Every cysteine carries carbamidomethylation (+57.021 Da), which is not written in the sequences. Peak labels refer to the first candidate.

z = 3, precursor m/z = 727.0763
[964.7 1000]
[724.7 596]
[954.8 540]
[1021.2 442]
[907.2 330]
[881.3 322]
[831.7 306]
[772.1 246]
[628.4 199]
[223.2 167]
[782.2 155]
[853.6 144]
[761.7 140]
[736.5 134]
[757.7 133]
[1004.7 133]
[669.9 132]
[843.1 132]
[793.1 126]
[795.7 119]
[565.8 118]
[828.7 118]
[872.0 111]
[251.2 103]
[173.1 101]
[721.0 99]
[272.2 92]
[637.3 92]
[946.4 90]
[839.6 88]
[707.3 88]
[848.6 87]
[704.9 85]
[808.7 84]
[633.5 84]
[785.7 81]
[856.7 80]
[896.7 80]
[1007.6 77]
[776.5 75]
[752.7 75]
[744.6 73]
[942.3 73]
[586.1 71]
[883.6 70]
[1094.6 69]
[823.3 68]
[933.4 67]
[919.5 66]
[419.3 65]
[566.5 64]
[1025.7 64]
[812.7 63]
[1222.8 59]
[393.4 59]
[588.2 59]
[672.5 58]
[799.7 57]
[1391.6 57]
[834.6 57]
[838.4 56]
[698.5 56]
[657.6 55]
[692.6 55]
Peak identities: 633.5 y6, 761.7 y7, 1007.6 y9, 1094.6 y10, 1222.8 y11, 724.7 y13^2+, 782.2 y14^2+, 831.7 y15^2+, 881.3 y16^2+, 954.8 y17^2+, 669.9 y18^3+, 173.1 b2, 272.2 b3, 419.3 b4, 744.6 y7-17, 872.0 y16-18^2+, 964.7 b18-18^2+, 721.0 parent-18^3+
Match: TAVFVVDPKQSFVKGTIQSK - almost certain
Mods: none | Molecular formula: C100H163N25O29 | Calculated mass: 2178.2049 Da | Mass error: +1.0 ppm | Explained intensity: 45% | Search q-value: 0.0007 | Organism: Pogona vitticeps | Measured neutral mass: 2178.207 Da

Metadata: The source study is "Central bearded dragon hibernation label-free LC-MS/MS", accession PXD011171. Organism(s): Pogona vitticeps. Protein digestion was performed with trypsin. The spectra were recorded on Orbitrap Fusion Lumos. Expect fragment mass errors of up to 0.5 m/z.